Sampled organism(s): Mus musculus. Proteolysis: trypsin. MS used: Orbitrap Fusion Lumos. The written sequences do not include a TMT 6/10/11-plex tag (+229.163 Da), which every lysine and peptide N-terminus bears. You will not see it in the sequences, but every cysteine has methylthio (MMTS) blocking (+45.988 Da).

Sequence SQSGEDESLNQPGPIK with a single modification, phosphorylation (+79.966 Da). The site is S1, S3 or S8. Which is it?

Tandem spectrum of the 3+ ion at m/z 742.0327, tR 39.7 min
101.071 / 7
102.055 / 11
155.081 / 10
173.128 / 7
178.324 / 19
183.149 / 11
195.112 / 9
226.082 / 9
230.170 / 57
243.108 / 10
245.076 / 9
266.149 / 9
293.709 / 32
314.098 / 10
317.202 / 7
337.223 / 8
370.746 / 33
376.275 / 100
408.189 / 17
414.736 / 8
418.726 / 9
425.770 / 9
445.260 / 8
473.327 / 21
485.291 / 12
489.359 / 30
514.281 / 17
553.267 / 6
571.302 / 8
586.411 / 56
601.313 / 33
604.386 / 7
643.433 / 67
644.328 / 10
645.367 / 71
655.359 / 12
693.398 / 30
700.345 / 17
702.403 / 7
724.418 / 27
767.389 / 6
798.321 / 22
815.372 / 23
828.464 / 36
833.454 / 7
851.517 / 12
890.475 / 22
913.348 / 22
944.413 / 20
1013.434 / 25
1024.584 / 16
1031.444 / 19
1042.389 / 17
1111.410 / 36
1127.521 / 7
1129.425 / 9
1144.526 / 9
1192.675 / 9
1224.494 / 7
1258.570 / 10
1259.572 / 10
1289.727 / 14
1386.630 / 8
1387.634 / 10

With the modification at S3, the peptide reads SQS(+79.97)GEDESLNQPGPIK. The site that agrees with b1 at 317.202 and b2 at 445.260 is S3 and not S1. Compatible with b5 at 798.321, b6 at 913.348 and b7 at 1042.389: S3. Not compatible: S8.

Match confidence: near certain
Interpreted peaks:
Q immonium 101.071
E immonium 102.055
PG internal 155.081
cleaved tag 230.170
NQ internal 243.108
ED internal 245.076
y3^2 293.709
b1 317.202
y5^2 370.746
y1 376.275
b2 445.260
y2 489.359
b3-H3PO4 514.281
b4-H3PO4 571.302
y3 586.411
y4 643.433
b5-H3PO4 700.345
b5 798.321
b6-H3PO4 815.372
y6-NH3 851.517
b6 913.348
b7-H3PO4 944.413
b8-H3PO4 1031.444
b7 1042.389
b8-H2O 1111.410
b8 1129.425
b9-H3PO4 1144.526
b9-H2O 1224.494
b10-H3PO4 1258.570
b10-H3PO4 M+1 1259.572
b11-H3PO4 1386.630
b11-H3PO4 M+1 1387.634